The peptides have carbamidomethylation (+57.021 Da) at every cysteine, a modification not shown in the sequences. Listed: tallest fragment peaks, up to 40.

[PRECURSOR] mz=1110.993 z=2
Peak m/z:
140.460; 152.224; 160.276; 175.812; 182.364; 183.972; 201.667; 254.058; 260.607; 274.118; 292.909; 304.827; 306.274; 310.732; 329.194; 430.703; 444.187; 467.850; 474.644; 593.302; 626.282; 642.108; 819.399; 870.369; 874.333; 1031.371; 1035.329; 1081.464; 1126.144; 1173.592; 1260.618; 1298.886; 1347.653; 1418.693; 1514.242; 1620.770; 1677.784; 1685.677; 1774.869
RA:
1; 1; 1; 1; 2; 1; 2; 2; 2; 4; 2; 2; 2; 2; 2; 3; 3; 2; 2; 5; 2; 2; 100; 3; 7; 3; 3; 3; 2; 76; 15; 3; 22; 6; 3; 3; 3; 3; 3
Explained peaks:
274.118	a2
329.194	y3
593.302	y5
819.399	y7
874.333	b8
1031.371	b10-NH3
1173.592	y11
1260.618	y12
1347.653	y13
1418.693	y14
Peptide call: DWENGSNASSPASVPEYTGPR [90%]
PTMs: none; Elemental formula: C94H137N27O36; Bond coverage: 7 of 20; Protein: Calmodulin-regulated spectrin-associated protein 3 (Camsap3, Q80VC9); Protein positions: 1094-1114; Measured neutral mass: 2219.971 Da

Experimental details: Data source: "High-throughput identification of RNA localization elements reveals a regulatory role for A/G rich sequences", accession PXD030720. The sample originates from Mus musculus. Recorded for this sample: material: RNA pull-down eluate from differentiated neuronal cell lysate; extract: desthiobiotinylated RNA affinity purification. Peptides were produced with trypsin as the protease. Which instrument? Q Exactive HF. Fragment peaks have been charge-reduced to 1+ wherever their charge could be determined.